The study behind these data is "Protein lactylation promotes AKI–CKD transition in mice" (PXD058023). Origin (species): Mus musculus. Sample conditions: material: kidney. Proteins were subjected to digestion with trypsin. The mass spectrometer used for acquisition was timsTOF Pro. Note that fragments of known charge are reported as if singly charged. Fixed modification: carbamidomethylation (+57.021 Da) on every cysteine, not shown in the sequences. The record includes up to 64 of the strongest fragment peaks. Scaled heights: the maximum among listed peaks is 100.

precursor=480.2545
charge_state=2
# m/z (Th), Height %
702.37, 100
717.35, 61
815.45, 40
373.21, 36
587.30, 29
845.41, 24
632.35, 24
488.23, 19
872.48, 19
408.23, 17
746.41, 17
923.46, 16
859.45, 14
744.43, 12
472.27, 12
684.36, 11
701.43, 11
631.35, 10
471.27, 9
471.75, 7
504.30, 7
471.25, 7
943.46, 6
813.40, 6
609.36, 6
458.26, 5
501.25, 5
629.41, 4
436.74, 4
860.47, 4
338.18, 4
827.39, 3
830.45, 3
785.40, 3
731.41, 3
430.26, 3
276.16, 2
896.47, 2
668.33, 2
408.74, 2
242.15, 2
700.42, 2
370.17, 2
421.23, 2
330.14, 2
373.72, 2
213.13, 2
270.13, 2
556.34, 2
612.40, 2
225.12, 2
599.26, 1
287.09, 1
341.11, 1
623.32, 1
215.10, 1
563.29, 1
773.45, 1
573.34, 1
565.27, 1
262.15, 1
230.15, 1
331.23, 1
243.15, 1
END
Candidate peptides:
- SGLK[hydroxyisobutyryl]DPEK | probable
Theoretical neutral mass: 958.4971 Da; Mass error: -2.8 ppm; Share of listed intensity explained: 52%; Bond coverage: 7 of 7; Protein match: D-beta-hydroxybutyrate dehydrogenase, mitochondrial (Bdh1, Q80XN0); Location: 129-136; Organism: Mus musculus
Peak annotations:
a3: 230.15
y2: 276.16
y3: 373.21
y6^2: 408.23
y7^2: 436.74
parent-18^2: 471.25
parent-18^2 M+1: 471.75
b4: 472.27
y4: 488.23
b5: 587.30
b6: 684.36
y5: 702.37
a7: 785.40
b7: 813.40
y6: 815.45
y7: 872.48